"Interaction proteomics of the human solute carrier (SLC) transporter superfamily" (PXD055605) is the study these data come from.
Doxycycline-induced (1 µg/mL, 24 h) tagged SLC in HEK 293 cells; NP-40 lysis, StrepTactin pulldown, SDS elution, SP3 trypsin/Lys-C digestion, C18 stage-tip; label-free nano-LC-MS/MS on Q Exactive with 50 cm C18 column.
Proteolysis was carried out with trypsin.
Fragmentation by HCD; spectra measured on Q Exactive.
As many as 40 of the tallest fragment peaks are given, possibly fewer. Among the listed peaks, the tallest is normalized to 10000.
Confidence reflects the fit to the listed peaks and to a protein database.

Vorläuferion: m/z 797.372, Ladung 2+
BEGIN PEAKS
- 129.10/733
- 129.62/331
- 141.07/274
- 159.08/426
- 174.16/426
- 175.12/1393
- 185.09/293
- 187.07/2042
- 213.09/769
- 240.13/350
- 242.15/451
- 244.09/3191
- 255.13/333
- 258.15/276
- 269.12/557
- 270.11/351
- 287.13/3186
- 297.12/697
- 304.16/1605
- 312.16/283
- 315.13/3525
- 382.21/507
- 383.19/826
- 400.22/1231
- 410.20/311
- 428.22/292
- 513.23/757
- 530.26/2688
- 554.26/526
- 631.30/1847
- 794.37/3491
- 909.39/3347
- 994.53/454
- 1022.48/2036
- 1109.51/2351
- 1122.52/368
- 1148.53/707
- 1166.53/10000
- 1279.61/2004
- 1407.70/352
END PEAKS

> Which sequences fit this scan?
GEGAIGSLDYTPEER
Reliability: 99%

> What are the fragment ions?
1166.53 (y10); 315.13 (b4); 794.37 (y6); 909.39 (y7); 244.09 (b3); 287.13 (y2-NH3); 530.26 (y4); 1109.51 (y9); 187.07 (b2); 1022.48 (y8); 1279.61 (y11); 631.30 (y5); 304.16 (y2); 175.12 (y1); 400.22 (a5); 513.23 (y4-NH3); 1148.53 (y10-H2O); 297.12 (b4-H2O); 554.26 (b7-H2O); 242.15 (int. GAI); 159.08 (a2); 240.13 (int. IGS-H2O); 410.20 (b5-H2O); 428.22 (b5); 258.15 (int. IGS)

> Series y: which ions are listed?
y1, y2, y4, y5, y6, y7, y8, y9, y10 and y11.